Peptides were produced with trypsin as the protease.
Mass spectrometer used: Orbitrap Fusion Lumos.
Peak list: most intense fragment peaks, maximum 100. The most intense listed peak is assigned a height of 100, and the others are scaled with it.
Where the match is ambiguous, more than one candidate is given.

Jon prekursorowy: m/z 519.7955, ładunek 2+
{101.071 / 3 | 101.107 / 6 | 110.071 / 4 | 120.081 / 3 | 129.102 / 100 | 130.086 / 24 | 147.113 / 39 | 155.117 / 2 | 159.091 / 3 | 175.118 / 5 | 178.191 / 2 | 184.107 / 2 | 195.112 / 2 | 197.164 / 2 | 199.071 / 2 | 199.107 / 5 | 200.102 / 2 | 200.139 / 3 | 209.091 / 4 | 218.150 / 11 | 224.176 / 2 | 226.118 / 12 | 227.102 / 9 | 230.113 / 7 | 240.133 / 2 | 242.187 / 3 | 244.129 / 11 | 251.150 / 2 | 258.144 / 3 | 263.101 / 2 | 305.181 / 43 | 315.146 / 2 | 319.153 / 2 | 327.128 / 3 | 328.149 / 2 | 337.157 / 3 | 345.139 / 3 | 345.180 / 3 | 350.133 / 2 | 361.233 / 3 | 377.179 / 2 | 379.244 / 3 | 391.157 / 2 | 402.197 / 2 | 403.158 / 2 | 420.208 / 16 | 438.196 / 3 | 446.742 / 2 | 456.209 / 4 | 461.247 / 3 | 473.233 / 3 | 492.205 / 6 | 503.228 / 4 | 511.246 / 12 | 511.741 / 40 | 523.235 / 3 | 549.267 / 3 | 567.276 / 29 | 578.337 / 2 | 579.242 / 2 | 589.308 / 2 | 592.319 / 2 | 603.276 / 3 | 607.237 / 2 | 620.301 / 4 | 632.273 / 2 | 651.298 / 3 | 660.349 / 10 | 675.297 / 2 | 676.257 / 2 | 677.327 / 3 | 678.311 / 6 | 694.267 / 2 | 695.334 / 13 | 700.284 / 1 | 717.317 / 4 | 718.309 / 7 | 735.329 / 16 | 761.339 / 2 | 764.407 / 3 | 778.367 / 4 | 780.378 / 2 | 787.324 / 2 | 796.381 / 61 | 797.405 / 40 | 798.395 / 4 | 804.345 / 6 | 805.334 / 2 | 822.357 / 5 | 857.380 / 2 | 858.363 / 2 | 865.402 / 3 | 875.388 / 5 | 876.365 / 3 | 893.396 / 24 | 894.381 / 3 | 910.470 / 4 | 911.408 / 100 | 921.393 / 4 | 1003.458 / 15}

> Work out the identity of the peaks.
101.071	Imm-Q
101.107	a1
110.071	Imm-H
129.102	y1-H2O
130.086	y1-NH3
147.113	y1
159.091	Imm-W
224.176	b2-H2O
242.187	b2
258.144	y2-NH3
361.233	b3-H2O
379.244	b3
446.742	b7²⁺
461.247	y3
578.337	b5
589.308	y4
660.349	y5
764.407	b6
780.378	y6-NH3
797.405	y6

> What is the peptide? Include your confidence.
* KIHAQWQK [99%]

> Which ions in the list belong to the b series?
b2, b3, b5, b6 and b7.

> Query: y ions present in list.
y1, y3, y4, y5 and y6.